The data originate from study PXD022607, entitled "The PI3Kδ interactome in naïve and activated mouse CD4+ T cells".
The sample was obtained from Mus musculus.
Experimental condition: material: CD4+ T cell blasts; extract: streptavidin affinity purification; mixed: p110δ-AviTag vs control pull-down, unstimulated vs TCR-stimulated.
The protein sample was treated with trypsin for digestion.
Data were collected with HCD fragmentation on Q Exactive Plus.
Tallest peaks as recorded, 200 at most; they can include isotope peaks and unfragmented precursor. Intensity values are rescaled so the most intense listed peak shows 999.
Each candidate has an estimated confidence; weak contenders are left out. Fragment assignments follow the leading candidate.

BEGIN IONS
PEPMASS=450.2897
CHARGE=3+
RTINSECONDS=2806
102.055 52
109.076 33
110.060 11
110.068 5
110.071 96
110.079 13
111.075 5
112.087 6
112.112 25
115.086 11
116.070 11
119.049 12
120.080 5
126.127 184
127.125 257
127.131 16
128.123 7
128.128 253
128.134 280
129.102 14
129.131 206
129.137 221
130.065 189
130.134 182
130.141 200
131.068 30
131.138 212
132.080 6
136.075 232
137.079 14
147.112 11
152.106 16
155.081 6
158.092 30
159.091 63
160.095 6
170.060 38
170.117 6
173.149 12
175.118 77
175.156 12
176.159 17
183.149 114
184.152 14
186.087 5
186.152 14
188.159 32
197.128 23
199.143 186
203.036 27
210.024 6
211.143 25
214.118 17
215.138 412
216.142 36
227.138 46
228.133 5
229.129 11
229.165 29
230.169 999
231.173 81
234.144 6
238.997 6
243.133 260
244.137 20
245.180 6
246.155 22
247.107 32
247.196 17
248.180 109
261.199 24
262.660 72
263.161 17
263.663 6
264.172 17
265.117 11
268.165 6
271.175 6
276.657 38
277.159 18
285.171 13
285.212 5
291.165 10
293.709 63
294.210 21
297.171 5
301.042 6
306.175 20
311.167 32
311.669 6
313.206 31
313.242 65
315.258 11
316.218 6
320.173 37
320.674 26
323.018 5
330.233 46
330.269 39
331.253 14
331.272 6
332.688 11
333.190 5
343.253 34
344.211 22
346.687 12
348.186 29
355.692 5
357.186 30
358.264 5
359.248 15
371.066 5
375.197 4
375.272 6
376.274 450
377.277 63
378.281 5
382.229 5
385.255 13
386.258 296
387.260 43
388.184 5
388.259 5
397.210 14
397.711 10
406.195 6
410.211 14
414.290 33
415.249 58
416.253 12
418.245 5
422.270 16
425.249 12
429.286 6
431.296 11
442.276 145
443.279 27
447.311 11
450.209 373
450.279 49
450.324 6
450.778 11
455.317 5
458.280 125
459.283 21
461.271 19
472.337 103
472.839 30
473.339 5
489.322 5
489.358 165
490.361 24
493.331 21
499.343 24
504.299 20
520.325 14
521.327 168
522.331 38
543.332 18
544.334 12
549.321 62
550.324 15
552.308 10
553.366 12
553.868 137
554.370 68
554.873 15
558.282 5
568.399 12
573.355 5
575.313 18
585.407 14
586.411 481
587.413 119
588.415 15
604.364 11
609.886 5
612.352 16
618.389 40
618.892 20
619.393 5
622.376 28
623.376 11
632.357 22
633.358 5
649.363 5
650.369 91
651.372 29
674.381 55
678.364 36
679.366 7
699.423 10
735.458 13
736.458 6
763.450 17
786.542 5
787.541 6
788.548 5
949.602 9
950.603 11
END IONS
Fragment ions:
376.274,y1 +K[TMT6plex]
489.358,y2 +I
245.180,y2 2+
586.411,y3 +P
293.709,y3 2+
472.337,y4 2+ +K[TMT6plex]
553.868,y5 2+ +Y
618.389,y6 2+ +E
243.133,b2 +LE
406.195,b3 +Y
763.450,b4 +K[TMT6plex]
382.229,b4 2+
358.264,y1-H2O
359.248,y1-NH3
568.399,y3-H2O
388.184,b3-H2O
215.138,a2
735.458,a4
632.357,int EYK[TMT6plex]-H2O
650.369,int EYK[TMT6plex]
102.055,immonium E
136.075,immonium Y
230.169,tag ion
126.127,tag reporter
127.125,tag reporter
127.131,tag reporter
128.123,tag reporter
128.128,tag reporter
128.134,tag reporter
129.131,tag reporter
129.137,tag reporter
130.134,tag reporter
130.141,tag reporter
131.138,tag reporter
137.079,immonium Y isotope
216.142,a2 isotope
231.173,tag ion isotope
244.137,b2 isotope
294.210,y3 2+ isotope
377.277,y1 isotope
378.281,y1 2nd isotope
472.839,y4 2+ isotope
473.339,y4 2+ 2nd isotope
490.361,y2 isotope
554.370,y5 2+ isotope
554.873,y5 2+ 2nd isotope
587.413,y3 isotope
588.415,y3 2nd isotope
618.892,y6 2+ isotope
619.393,y6 2+ 2nd isotope
633.358,int EYK[TMT6plex]-H2O isotope
651.372,int EYK[TMT6plex] isotope
736.458,a4 isotope
Top candidate: LEYK[TMT6plex]PIK[TMT6plex] (prob. 99%)
Error: -4.4 ppm
Matched intensity: 59%
Cleavages seen: 6 of 6
Measured neutral mass: 1347.847 Da
Stretches of unproven order: none